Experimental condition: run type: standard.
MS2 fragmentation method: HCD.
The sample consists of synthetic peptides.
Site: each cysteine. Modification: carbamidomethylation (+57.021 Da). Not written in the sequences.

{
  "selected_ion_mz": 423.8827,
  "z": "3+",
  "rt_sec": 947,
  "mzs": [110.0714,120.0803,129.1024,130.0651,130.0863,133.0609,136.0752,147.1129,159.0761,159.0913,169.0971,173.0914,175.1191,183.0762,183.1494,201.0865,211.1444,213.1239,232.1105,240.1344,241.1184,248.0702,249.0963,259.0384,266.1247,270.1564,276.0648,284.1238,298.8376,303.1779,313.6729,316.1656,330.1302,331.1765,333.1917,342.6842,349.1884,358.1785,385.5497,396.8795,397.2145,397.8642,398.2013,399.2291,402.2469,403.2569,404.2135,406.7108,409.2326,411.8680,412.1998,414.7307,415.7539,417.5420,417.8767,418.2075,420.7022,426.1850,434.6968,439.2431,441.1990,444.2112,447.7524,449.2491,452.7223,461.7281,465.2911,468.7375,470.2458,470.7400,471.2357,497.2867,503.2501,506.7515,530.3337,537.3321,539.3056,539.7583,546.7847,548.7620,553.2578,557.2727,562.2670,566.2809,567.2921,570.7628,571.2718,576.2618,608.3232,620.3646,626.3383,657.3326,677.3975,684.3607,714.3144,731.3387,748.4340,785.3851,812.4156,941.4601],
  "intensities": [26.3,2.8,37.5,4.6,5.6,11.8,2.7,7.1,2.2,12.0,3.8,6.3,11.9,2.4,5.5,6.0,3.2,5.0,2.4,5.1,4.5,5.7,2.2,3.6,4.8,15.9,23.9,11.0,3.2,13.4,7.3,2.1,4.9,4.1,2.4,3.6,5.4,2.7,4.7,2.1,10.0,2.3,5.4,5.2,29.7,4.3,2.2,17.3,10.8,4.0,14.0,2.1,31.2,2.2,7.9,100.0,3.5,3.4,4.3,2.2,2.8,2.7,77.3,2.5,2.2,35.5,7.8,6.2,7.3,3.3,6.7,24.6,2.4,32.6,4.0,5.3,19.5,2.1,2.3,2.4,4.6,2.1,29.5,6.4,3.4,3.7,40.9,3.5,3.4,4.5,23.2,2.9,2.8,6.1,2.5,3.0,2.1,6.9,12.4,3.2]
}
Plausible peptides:
- KEAEWSHVQR (0.99)
PTMs: none
Error: +0.1 ppm
Neutral mass: 1268.626 Da
Order not shown by the fragments: none
Fragment assignments: imm(H) 110.0714; imm(W) 159.0913; int EA-CO 173.0914; y1 175.1191; int EA-H2O 183.0762; int EA 201.0865; b2-H2O 240.1344; b2-NH3 241.1184; y4++ 270.1564; y2 303.1779; y5++ 313.6729; int EAE 330.1302; y6-NH3++ 398.2013; y3 402.2469; y6++ 406.7108; parent-H2O+++ 417.8767; parent-NH3+++ 418.2075; b7-NH3++ 426.1850; b7++ 434.6968; b4-NH3 441.1990; y7++ 471.2357; y8++ 506.7515; y4 539.3056; y9-H2O++ 562.2670; y9++ 571.2718; y5-H2O 608.3232; y5 626.3383; b6-NH3 714.3144; b6 731.3387; y6 812.4156; y7 941.4601